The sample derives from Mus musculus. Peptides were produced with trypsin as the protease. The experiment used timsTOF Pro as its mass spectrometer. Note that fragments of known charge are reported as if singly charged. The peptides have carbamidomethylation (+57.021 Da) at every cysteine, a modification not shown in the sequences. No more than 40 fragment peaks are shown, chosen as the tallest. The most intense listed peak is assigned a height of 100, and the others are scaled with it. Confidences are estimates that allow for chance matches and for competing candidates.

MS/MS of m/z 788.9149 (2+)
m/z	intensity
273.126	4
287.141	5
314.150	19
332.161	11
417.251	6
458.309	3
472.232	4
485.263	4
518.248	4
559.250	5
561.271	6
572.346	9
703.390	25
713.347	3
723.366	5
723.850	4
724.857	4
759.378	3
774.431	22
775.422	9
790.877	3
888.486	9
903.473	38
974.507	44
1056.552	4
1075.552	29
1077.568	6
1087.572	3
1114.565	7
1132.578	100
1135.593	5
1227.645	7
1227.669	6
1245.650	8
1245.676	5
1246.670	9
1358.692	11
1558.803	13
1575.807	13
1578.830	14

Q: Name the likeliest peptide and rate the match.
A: ISMIGTAEAMNLGIR
ID confidence: very strong
Next best: none

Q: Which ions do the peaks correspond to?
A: {"314.150": "b3-H2O", "332.161": "b3", "458.309": "y4", "572.346": "y5", "703.390": "y6", "723.366": "y14-H2O(2+)", "723.850": "y14-NH3(2+)", "774.431": "y7", "903.473": "y8", "974.507": "y9", "1075.552": "y10", "1114.565": "y11-H2O", "1132.578": "y11", "1227.645": "y12-H2O", "1245.650": "y12", "1358.692": "y13-H2O"}

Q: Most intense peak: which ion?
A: m/z 1132.578 is assigned as y11, that is, the last 11 residues (GTAEAMNLGIR), charge 1+.